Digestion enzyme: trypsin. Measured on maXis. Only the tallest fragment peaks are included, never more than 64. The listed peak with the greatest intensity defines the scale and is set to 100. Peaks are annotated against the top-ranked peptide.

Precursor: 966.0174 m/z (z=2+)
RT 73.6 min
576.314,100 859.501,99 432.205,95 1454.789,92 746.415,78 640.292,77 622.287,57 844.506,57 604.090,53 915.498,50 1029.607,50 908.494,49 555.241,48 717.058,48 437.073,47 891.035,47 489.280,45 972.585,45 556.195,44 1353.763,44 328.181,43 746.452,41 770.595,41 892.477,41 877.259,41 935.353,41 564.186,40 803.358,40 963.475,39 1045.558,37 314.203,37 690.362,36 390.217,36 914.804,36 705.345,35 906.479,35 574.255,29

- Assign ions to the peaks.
  390.217	y4+
489.280	y5+
576.314	y6+
746.415	y8+
859.501	y9+
972.585	y10+
1029.607	y11+
1454.789	y14+
640.292	b5+
803.358	b6+
622.287	b5-H2O+

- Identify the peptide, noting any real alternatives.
  LDTFYYVGLLGISVGGTR
Estimated confidence: 99%

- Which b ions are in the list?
  b5 and b6.

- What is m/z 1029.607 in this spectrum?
  m/z 1029.607 is due to y11+, that is, the last 11 residues (GLLGISVGGTR), charge 1+.

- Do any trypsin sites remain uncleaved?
  Missed sites: 0.

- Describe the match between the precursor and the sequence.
  Calculation gives m/z 966.0173, hence an error of +0.1 ppm.